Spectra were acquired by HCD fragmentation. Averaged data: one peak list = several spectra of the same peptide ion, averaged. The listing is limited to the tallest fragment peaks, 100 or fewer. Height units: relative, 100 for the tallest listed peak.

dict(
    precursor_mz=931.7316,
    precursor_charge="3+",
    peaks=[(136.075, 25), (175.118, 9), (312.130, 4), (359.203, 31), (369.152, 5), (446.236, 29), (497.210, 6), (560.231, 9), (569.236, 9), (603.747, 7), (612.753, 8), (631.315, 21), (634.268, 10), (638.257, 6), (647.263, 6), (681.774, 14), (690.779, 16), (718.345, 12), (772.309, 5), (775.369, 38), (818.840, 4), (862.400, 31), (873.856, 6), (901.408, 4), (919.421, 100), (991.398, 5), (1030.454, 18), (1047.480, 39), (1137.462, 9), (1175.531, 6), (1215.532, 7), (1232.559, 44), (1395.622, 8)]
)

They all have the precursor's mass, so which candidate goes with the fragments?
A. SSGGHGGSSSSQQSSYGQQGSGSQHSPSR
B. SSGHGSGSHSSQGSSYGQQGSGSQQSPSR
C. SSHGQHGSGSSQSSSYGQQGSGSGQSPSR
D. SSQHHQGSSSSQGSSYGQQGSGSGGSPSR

Result: C, SSHGQHGSGSSQSSSYGQQGSGSGQSPSR.

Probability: 99%
Explained peaks:
136.075	immonium Y
175.118	y1
312.130	b3
359.203	y3
369.152	b4
446.236	y4
497.210	b5
560.231	b12-H2O++
569.236	b12++
603.747	b13-H2O++
612.753	b13++
631.315	y6
634.268	b6
647.263	b14-H2O++
690.779	b15-H2O++
718.345	y7
772.309	b16-H2O++
775.369	y8
862.400	y9
873.856	b18++
901.408	y10-H2O
919.421	y10
991.398	b11-H2O
1030.454	y11-NH3
1047.480	y11
1137.462	b12
1175.531	y12
1215.532	y13-NH3
1232.559	y13
1395.622	y14